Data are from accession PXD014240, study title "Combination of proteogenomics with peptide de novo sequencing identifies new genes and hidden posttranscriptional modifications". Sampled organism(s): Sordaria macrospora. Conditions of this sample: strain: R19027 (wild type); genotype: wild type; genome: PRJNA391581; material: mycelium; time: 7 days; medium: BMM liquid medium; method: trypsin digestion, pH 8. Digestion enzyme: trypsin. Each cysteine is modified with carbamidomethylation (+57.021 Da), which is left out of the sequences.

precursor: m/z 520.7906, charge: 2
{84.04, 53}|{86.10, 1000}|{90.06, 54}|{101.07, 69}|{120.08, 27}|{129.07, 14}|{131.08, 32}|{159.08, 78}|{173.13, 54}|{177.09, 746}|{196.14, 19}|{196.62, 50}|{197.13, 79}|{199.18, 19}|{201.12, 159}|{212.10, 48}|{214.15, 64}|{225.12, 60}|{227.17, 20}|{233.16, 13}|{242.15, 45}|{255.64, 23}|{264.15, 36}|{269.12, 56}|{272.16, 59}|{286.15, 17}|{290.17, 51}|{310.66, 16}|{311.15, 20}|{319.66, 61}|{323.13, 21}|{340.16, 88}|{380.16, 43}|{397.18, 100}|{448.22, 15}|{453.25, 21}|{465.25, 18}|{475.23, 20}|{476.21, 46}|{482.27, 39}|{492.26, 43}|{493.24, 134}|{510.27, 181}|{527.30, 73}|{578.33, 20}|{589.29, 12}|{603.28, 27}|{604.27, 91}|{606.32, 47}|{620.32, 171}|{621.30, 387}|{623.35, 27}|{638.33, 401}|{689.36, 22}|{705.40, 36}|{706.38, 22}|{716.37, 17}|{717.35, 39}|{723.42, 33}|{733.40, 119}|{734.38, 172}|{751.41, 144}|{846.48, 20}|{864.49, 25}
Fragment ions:
90.06,y1
177.09,y2
290.17,y3
242.15,b2
510.27,b5
638.33,b6
751.41,b7
864.49,b8
159.08,y2-H2O
272.16,y3-H2O
225.12,b2-NH3
492.26,b5-H2O
493.24,b5-NH3
620.32,b6-H2O
621.30,b6-NH3
733.40,b7-H2O
734.38,b7-NH3
846.48,b8-H2O
101.07,a1
214.15,a2
482.27,a5
723.42,a7
173.13,internal LS-CO
199.18,internal IL-CO
201.12,internal LS
212.10,internal PN
227.17,internal IL
269.12,internal GPN
340.16,internal PNQ
397.18,internal GPNQ
453.25,internal PNQI
84.04,Q-NH3 immonium
86.10,L/I immonium
Proposed peptide: QLGPNQILSA (high)
Elemental formula: C45H77N13O15
Mass error: +0.4 ppm
Intensity explained: 82%
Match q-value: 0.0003
Cleavage: one end was not made by the enzyme
Residues the ladder does not order: Q1-L2, G3-N5